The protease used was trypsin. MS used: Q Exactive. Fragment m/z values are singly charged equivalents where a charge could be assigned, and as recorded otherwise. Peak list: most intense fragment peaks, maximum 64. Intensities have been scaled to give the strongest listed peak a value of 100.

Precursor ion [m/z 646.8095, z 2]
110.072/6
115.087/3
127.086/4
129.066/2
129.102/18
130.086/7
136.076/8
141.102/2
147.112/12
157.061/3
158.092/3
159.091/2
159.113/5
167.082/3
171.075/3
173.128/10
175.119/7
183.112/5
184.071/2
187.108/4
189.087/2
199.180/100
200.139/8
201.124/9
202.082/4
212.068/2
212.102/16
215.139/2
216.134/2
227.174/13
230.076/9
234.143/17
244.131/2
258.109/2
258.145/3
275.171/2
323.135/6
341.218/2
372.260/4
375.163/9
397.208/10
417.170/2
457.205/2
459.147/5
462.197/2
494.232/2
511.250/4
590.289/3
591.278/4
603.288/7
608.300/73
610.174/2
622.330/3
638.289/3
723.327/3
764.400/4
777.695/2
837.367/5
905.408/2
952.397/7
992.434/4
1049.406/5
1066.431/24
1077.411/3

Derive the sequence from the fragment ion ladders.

The precursor at m/z 646.8095 with charge 2+ has a neutral mass of 1291.604 Da.

Here is the y series, read from the C-terminus and starting from water plus a proton (19.018):
y1 147.112: +128.094 = K
y2 234.143: +87.031 = S
y3 397.208: +163.065 = Y
y4 511.250: +114.042 = N
y5 608.300: +97.050 = P
y6 723.327: +115.027 = D
y7 837.367: +114.040 = N
y8 952.397: +115.030 = D
y9 1066.431: +114.034 = N
Last y -> MH+ (whole peptide): 226.18 = possibly L/I + L/I

b series, N-terminal residue first, counted from a proton (1.007):
b2 227.174: +226.167 = possibly L/I + L/I
b3 341.218: +114.044 = N

What the steps support is [226.167]NDNDPNYSK; they leave the rest open.

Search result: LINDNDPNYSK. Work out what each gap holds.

LI weighs 226.168, for the gap of 226.167.
Calculated mass 1291.604 Da; observed 1291.604 Da.

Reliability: 0.99
Fragment matches:
- y1+, 147.112
- y2+, 234.143
- y3+, 397.208
- y4+, 511.250
- y5+, 608.300
- y6+, 723.327
- y7+, 837.367
- y8+, 952.397
- y9+, 1066.431
- b2+, 227.174
- b3+, 341.218
- y1-H2O+, 129.102
- y1-NH3+, 130.086
- y2-H2O+, 216.134
- y5-H2O+, 590.289
- y5-NH3+, 591.278
- y9-NH3+, 1049.406
- a2+, 199.180
- prec-NH3++, 638.289
- internal ND-CO, 202.082
- internal PN, 212.102
- internal ND, 230.076
- internal PNY, 375.163
- internal INDN, 457.205
- internal NDND, 459.147
- internal PNYS, 462.197
- Imm-Y, 136.076